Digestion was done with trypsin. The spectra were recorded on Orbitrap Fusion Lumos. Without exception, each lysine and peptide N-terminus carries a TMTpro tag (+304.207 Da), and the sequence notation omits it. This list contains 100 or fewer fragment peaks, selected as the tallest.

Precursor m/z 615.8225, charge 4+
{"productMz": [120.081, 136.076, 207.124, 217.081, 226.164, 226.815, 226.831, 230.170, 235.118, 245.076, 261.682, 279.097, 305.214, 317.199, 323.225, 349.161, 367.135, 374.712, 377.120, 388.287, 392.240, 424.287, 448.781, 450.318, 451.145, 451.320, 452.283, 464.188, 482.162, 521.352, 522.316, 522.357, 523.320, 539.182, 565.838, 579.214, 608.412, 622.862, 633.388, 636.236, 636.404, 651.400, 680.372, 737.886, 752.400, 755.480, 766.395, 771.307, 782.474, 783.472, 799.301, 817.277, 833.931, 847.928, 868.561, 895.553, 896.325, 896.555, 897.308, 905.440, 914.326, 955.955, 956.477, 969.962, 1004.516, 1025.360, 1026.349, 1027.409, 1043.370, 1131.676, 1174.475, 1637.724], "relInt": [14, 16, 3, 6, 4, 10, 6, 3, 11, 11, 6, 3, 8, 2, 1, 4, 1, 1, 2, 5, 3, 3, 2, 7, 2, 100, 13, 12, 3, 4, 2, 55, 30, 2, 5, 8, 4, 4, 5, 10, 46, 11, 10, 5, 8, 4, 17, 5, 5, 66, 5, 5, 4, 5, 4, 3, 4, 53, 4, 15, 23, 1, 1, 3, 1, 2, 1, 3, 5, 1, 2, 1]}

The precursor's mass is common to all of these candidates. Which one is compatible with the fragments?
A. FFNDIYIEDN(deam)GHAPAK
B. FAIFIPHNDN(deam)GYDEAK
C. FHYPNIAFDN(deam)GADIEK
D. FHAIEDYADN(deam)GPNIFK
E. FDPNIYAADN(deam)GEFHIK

The peptide is FAIFIPHNDN(deam)GYDEAK (B). Matched b and y ions per candidate: 6 for A, 18 for B, 4 for C, 3 for D and 3 for E.

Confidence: almost certain
Peak annotations: 451.32 = y1 | 783.47 = b4 | 522.36 = y2 | 896.56 = b5 | 636.40 = b3 | 523.32 = b2 | 766.40 = b11++ | 136.08 = Imm-Y | 905.44 = b13++ | 120.08 = Imm-F | 452.28 = b1 | 464.19 = PHND internal | 245.08 = DE internal | 235.12 = PH internal | 651.40 = y3 | 636.24 = PHNDN(deam)G internal | 680.37 = b9++ | 579.21 = PHNDN(deam) internal | 305.21 = cleaved tag | 217.08 = DE-CO internal | 261.68 = y2++ | 737.89 = b10++ | 847.93 = b12++ | 633.39 = y3-H2O | 565.84 = b7++ | 755.48 = a4 | 868.56 = a5 | 349.16 = PHN internal | 622.86 = b8++ | 226.16 = y1++ | 608.41 = a3 | 969.96 = b14++ | 207.12 = PH-CO internal | 279.10 = YD internal | 424.29 = a1 | 482.16 = HNDN(deam) internal | 317.20 = y3-H2O++ | 451.15 = DN(deam)GY internal | 374.71 = y4-H2O++ | 367.14 = HND internal